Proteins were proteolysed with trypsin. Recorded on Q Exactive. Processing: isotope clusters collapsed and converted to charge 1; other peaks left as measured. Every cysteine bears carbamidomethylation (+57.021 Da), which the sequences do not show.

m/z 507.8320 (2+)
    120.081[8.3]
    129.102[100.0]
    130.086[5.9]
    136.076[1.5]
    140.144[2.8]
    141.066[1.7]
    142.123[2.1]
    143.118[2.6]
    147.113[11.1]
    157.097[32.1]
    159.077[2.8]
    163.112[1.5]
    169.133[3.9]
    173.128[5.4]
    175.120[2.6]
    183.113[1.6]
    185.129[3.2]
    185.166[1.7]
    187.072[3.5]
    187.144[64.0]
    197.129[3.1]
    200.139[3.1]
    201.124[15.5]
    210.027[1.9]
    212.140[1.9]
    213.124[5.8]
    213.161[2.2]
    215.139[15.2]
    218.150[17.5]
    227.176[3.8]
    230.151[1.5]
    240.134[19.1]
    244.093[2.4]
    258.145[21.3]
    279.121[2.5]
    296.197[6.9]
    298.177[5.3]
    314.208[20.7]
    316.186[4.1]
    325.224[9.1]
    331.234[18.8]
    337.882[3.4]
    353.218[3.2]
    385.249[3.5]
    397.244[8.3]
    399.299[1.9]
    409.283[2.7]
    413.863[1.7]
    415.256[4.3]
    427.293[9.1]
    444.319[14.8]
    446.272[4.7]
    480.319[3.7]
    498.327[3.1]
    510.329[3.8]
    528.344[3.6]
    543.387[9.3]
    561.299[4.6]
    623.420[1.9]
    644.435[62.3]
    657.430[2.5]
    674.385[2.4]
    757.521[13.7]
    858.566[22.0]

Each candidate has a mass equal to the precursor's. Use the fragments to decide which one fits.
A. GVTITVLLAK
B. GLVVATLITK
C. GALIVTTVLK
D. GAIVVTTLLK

Candidate A.

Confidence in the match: 0.99
Fragment matches:
ion	m/z
a2	129.10
y1-NH3	130.09
y1	147.11
b2	157.10
int LA	185.13
int VL-CO	185.17
int TI-CO	187.14
int TI-H2O	197.13
y2-H2O	200.14
y2-NH3	201.12
int VL	213.16
int TI	215.14
y2	218.15
int LL	227.18
a3	230.15
b3-H2O	240.13
b3	258.15
int TIT-H2O	298.18
y3-NH3	314.21
int TIT	316.19
y3	331.23
b4-H2O	353.22
int VTIT	415.26
y4-NH3	427.29
y4	444.32
y5	543.39
y6	644.44
y7	757.52
y8	858.57